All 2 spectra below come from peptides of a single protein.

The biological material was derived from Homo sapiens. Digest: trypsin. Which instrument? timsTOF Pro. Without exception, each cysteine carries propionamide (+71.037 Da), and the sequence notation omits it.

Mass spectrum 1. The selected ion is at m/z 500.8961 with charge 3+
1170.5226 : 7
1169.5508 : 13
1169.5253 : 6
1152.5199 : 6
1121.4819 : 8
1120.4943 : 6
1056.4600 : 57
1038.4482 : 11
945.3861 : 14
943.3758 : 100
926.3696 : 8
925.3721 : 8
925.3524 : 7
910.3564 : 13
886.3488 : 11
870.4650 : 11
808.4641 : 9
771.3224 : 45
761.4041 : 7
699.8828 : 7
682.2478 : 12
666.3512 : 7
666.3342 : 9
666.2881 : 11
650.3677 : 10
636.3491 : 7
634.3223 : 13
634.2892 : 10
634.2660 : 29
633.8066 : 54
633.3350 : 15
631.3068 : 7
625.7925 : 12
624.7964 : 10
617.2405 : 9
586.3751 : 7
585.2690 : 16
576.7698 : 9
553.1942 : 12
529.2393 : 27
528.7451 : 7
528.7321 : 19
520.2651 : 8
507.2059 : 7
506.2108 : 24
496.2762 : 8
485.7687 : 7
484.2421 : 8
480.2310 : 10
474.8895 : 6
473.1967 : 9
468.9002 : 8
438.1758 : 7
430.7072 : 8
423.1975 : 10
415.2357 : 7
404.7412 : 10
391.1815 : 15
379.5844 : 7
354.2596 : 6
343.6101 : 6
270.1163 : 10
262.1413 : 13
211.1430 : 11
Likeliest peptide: SM[Oxidation]PLIGDHQDEDK
Certainty: 0.98
Alternatives: none close
Annotated peaks: 211.14 -> int(PL); 262.14 -> y2; 391.18 -> y3; 423.20 -> int(IGDH); 438.18 -> int(GDHQ); 496.28 -> int(PLIGD); 506.21 -> y4; 528.73 -> y9 2+; 576.77 -> y10-NH3 2+; 585.27 -> y10 2+; 617.24 -> y5-NH3; 624.80 -> y11-H2O 2+; 633.34 -> int(PLIGDH); 633.81 -> y11 2+; 634.27 -> y5; 771.32 -> y6; 886.35 -> y7; 925.37 -> y8-H2O; 926.37 -> y8-H2O isotope; 943.38 -> y8; 1038.45 -> y9-H2O; 1056.46 -> y9; 1152.52 -> y10-NH3; 1169.55 -> y10

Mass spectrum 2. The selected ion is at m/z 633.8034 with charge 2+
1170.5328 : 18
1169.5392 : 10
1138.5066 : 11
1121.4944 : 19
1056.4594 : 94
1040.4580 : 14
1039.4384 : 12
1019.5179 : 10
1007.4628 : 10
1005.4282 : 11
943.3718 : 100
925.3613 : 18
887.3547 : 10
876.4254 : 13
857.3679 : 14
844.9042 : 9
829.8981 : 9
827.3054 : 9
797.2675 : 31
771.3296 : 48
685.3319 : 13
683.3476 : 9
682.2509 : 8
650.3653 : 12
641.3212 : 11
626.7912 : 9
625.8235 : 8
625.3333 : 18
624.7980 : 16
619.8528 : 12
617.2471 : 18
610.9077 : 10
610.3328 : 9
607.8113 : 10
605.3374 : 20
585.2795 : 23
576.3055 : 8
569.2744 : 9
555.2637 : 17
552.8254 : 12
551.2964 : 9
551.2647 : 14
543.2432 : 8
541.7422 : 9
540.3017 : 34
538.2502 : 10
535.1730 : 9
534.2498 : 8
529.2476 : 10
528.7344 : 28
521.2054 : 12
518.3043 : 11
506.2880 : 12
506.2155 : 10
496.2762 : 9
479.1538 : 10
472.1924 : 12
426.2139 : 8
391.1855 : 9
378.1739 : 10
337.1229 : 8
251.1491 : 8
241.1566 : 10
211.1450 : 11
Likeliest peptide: PLIGDHQDEDK
Certainty: 0.99
Alternatives: none close
Annotated peaks: 211.15 -> b2; 391.19 -> y3; 472.19 -> y8 2+; 496.28 -> b5; 506.22 -> y4; 528.73 -> y9 2+; 585.28 -> y10 2+; 617.25 -> y5-NH3; 624.80 -> prec-H2O 2+; 771.33 -> y6; 876.43 -> b8; 925.36 -> y8-H2O; 943.37 -> y8; 1039.44 -> y9-NH3; 1056.46 -> y9; 1169.54 -> y10

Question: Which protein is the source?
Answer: Synapsin-1 (SYN1, P17600).

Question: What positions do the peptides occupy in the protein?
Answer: SMPLIGDHQDEDK (391-403), PLIGDHQDEDK (393-403).

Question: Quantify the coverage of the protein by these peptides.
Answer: 2% coverage, from 13 of 705 residues.